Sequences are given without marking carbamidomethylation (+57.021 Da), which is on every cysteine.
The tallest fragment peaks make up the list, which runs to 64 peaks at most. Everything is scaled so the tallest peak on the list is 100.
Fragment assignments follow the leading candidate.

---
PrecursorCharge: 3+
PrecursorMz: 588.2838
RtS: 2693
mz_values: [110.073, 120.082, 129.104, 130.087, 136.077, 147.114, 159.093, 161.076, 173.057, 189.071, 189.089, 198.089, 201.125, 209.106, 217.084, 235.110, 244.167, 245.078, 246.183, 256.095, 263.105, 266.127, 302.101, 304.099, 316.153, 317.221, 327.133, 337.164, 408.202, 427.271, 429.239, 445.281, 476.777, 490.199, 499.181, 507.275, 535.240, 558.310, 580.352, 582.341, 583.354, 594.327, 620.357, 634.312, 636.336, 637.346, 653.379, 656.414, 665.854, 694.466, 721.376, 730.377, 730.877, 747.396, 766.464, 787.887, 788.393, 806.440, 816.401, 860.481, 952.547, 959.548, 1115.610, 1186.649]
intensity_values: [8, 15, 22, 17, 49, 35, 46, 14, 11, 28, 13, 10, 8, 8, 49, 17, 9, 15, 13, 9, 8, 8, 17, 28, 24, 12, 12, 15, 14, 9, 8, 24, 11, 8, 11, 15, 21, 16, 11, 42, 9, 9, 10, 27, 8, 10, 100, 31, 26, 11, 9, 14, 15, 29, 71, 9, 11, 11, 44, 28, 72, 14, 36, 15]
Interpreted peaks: 653.38 [y6], 952.55 [y8], 766.46 [y7], 136.08 [immonium Y], 217.08 [internal DE-28], 159.09 [immonium W], 816.40 [y15^2], 582.34 [y5], 1115.61 [y9], 147.11 [y1], 304.10 [b3], 189.07 [b2], 665.85 [y12^2], 445.28 [y4], 129.10 [y1-18], 130.09 [y1-17], 302.10 [internal GDE], 235.11 [internal AY], 558.31 [y9^2], 730.88 [y13^2 M+1], 337.16 [internal AHQ], 1186.65 [y10], 245.08 [internal DE], 161.08 [a2], 408.20 [internal AHQA], 730.38 [y13^2], 246.18 [y2], 317.22 [y3], 173.06 [internal GD], 476.78 [y8^2], 788.39 [y14^2 M+1], 637.35 [y11^2], 721.38 [y13-18^2], 427.27 [y4-18], 787.89 [y14^2], 110.07 [immonium H], 266.13 [internal HQ], 209.11 [internal AH]
Candidate sequences: {"MGDEGSAYWIAHQAVK": "99%"}
PTMs: none
Backbone bonds with an ion: 15 of 15
Organism: Homo sapiens

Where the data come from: Organism: Homo sapiens. The peptide ions were fragmented by HCD.